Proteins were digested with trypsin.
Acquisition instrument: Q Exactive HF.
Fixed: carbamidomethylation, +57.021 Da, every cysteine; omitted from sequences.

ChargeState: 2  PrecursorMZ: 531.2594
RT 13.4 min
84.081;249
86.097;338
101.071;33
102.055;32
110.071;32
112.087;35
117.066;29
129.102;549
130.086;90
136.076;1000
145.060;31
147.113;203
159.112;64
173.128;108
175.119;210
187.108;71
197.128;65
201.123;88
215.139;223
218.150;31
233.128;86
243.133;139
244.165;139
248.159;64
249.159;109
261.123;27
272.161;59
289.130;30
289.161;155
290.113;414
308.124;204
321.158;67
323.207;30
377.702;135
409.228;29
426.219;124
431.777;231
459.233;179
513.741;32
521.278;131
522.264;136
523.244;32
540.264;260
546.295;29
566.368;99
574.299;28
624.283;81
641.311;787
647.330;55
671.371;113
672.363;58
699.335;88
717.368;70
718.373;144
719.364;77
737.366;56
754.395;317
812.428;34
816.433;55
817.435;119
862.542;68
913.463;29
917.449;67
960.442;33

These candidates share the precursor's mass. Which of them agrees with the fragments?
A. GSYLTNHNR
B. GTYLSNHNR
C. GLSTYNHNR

A, namely GSYLTNHNR. How many b and y ions match? 11 for A, 5 for B and 5 for C.

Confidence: 0.99
Fragment assignments: 86.097 [Imm-L/I] | 110.071 [Imm-H] | 112.087 [Imm-R-NH3] | 117.066 [a2] | 136.076 [Imm-Y] | 145.060 [b2] | 175.119 [y1] | 197.128 [internal-LT-H2O] | 215.139 [internal-LT] | 289.161 [y2] | 290.113 [b3-H2O] | 308.124 [b3] | 321.158 [y5 2+] | 377.702 [y6 2+] | 426.219 [y3] | 459.233 [y7 2+] | 540.264 [y4] | 624.283 [y5-NH3] | 641.311 [y5] | 737.366 [y6-NH3] | 754.395 [y6]